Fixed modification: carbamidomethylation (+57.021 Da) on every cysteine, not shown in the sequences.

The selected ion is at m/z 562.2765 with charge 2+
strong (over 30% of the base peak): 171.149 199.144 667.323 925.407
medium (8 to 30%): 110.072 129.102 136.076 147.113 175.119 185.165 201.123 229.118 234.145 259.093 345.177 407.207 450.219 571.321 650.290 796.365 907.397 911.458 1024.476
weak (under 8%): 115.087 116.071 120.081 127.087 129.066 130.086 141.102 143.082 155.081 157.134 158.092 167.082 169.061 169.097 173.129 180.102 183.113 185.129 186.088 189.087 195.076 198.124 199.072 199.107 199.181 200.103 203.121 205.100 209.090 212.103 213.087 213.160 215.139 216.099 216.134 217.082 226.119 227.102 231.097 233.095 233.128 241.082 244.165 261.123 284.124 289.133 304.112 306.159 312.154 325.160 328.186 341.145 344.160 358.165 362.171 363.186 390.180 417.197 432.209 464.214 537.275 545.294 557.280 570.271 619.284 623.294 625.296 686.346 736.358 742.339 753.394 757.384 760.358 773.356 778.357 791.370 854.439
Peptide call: VVEEPYTMR, probability 99%
Modified residues: none; Chemical formula: C49H78N12O16S; Calculated monoisotopic mass: 1122.5379 Da; Precursor mass error: +0.4 ppm; Intensity explained: 61%; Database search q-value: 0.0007; Observed mass: 1122.538 Da; Order not shown by the fragments: none
Marked peaks:
- y1, 175.119
- y2, 306.159
- y3, 407.207
- y4, 570.271
- y5, 667.323
- y6, 796.365
- y7, 925.407
- y8, 1024.476
- b2, 199.144
- b3, 328.186
- y1-NH3, 158.092
- y2-NH3, 289.133
- y3-NH3, 390.180
- y5-NH3, 650.290
- y5-H2O 2+, 325.160
- y6-H2O, 778.357
- y7-H2O, 907.397
- a2, 171.149
- internal EP-CO, 199.107
- internal VE-CO, 201.123
- internal TM-CO, 205.100
- internal EP, 227.102
- internal VE, 229.118
- internal EE-CO, 231.097
- internal TM, 233.095
- internal PY-CO, 233.128
- internal EE-H2O, 241.082
- internal EE, 259.093
- internal PY, 261.123
- internal PYT-H2O, 344.160
- internal PYT, 362.171
- Y immonium, 136.076

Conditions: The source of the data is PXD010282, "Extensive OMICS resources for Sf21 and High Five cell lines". Organisms in this study: Spodoptera frugiperda and Trichoplusia ni. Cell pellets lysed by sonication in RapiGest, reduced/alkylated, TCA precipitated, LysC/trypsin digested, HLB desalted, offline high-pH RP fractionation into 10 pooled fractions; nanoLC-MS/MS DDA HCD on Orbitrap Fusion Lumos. Recorded for this sample: strain: Sf21; material: cells; extract: tryptic peptides, high pH reversed-phase prefractionated; method: MaxQuant Andromeda peak list, HCD FTMS. Proteins were proteolysed with trypsin. Charge deconvolution was applied to those fragments whose charge was readable.